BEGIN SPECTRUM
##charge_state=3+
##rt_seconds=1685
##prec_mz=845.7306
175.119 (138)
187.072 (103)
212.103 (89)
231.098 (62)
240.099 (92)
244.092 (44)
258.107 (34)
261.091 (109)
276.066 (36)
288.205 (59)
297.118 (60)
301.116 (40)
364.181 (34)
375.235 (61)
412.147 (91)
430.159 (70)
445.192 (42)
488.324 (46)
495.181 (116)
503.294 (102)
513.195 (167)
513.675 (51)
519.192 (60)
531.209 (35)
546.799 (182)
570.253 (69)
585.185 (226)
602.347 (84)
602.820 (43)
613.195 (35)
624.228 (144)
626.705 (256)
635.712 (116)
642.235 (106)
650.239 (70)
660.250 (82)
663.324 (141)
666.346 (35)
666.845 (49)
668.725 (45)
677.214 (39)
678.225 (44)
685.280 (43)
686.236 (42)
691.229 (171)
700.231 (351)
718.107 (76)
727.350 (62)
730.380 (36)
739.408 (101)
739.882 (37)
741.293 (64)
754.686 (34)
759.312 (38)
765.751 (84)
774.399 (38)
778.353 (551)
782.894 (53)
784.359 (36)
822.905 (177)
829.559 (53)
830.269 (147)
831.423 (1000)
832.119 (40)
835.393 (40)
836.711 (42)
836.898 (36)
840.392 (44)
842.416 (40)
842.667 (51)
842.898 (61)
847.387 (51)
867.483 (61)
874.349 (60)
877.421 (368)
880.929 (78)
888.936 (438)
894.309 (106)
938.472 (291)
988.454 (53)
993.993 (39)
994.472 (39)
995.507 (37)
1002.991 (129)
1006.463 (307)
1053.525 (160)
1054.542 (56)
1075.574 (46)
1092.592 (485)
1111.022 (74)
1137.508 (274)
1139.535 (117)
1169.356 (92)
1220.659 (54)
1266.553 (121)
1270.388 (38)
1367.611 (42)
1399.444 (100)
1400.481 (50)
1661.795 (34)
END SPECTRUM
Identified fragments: 175.119 (y1), 288.205 (y2), 375.235 (y3), 488.324 (y4), 739.408 (y6), 867.483 (y7), 1092.592 (y9), 546.799 (y9++), 1220.659 (y10), 782.894 (y13++), 831.423 (y14++), 888.936 (y15++), 938.472 (y16++), 1002.991 (y17++), 1053.525 (y18++), 1111.022 (y19++), 1139.535 (y20++), 187.072 (b2), 258.107 (b3), 430.159 (b5), 531.209 (b6), 660.250 (b7), 759.312 (b8), 874.349 (b9), 1075.574 (y9-NH3), 666.346 (y11-NH3++), 730.380 (y12-H2O++), 822.905 (y14-NH3++), 993.993 (y17-H2O++), 994.472 (y17-NH3++), 240.099 (b3-H2O), 297.118 (b4-H2O), 412.147 (b5-H2O), 513.195 (b6-H2O), 642.235 (b7-H2O), 741.293 (b8-H2O), 231.098 (internal TE), 244.092 (internal AGD), 301.116 (internal GAGD), 445.192 (internal DTEV), 570.253 (internal PSEQQ), 666.845 (y11-NH3++ isotope)
Sequence: EGAGDTEVDPSEQQPQQHNLSLR - 99%
Modified residues: none | Chemical formula: C103H163N33O42 | Explained intensity: 47% | Order taken from the database: E1-G2, S11-Q13, P15-Q16, H18-N19

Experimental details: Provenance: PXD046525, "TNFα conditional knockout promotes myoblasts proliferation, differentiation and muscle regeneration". Sample species: Mus musculus. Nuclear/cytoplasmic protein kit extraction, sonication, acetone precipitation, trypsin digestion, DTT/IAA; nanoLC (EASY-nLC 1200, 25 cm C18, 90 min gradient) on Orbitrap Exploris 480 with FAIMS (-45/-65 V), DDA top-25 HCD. The sample: material: primary myoblasts; genotype: floxed control (Tnf flox); time: 2 days differentiation; extract: nuclear protein fraction. Peptides were produced with trypsin as the protease. Fragmentation by HCD; spectra measured on Orbitrap Exploris 480.